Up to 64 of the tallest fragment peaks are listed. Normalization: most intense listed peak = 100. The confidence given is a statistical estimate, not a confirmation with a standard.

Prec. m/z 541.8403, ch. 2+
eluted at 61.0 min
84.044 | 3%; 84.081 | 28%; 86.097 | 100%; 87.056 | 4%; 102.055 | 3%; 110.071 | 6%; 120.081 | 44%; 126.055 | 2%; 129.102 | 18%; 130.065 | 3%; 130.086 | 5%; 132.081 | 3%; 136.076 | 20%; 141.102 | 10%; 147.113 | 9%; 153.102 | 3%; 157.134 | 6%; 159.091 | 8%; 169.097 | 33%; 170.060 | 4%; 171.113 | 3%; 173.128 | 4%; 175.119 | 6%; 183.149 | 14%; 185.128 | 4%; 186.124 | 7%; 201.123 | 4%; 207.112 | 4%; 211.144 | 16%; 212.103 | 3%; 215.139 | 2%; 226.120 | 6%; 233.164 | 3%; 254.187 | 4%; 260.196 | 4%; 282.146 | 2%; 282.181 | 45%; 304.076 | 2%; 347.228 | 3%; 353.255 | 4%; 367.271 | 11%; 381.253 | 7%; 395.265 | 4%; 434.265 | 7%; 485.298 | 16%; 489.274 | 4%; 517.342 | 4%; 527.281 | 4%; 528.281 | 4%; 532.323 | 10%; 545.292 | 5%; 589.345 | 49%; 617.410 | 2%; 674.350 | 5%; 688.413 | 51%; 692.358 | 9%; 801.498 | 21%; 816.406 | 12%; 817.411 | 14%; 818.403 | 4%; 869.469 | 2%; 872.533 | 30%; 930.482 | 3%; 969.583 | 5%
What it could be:
- LPAIVGPIFR 0.99
PTMs: none; Elemental formula: C53H87N13O11; Calculated monoisotopic mass: 1081.6648 Da; Explained intensity: 67%; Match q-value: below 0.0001; Neutral mass: 1081.666 Da
Annotation: [(86.097, "imm L/I"), (120.081, "imm F"), (141.102, "int(PA-CO)"), (157.134, "int(AI-CO)"), (169.097, "int(PA)"), (175.119, "y1"), (183.149, "a2"), (185.128, "int(AI)"), (211.144, "b2"), (254.187, "a3"), (282.181, "b3"), (367.271, "a4"), (381.253, "int(PAIV)"), (395.265, "b4"), (485.298, "y9^2+"), (532.323, "y4"), (589.345, "y5"), (688.413, "y6"), (801.498, "y7"), (872.533, "y8"), (969.583, "y9")]

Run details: Taxonomy: Maribacter sp. MAR_2009_72. Sample details: strain: MAR_2009_72 (DSM 29384); material: cells; medium: HaHa_100V with 0.3 g/L casamino acids; treatment: galactose; dose: 2 g/L; time: harvest at OD600 0.25. Proteins were cut into peptides with trypsin. Fragment spectra were generated by HCD and measured on Q Exactive HF.